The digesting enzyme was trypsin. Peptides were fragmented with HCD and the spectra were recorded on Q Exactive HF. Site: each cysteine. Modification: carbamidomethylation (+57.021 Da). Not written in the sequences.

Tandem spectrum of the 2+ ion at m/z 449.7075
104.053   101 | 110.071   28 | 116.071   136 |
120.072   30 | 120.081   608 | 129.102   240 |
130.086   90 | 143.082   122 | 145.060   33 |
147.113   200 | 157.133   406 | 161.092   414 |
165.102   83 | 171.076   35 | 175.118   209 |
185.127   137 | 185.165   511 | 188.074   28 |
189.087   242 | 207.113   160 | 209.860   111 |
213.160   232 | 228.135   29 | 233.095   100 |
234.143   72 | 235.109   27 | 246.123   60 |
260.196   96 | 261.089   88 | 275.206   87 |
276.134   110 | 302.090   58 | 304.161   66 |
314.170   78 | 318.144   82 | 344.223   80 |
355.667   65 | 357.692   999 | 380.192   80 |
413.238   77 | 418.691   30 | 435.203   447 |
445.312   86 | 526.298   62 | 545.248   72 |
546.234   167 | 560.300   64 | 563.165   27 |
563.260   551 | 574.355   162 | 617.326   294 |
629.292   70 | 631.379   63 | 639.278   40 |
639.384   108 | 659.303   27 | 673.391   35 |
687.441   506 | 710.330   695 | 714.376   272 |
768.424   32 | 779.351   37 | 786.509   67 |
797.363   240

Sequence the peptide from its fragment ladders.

The precursor is at m/z 449.7075, its charge is 2+, and its neutral mass is 897.400 Da.

The y-ion series, read from the C-terminus, with a start of 19.018 (water plus a proton):
y1 175.118: +156.100 = R
y2 304.161: +129.043 = E
y3 435.203: +131.042 = M
y4 563.260: +128.057 = Q
y5 710.330: +147.070 = F
y6 797.363: +87.033 = S
Remaining mass between the last y ion and MH+: 101.04 = T

The match is the peptide TSFQMER. Its calculated mass is 897.401 Da.

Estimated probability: 99%
Marked peaks: [(175.118, "y1"), (304.161, "y2"), (435.203, "y3"), (563.260, "y4"), (710.330, "y5"), (355.667, "y5^2"), (797.363, "y6"), (189.087, "b2"), (545.248, "y4-H2O"), (546.234, "y4-NH3"), (779.351, "y6-H2O"), (171.076, "b2-H2O"), (318.144, "b3-H2O"), (161.092, "a2"), (104.053, "imm M"), (120.081, "imm F")]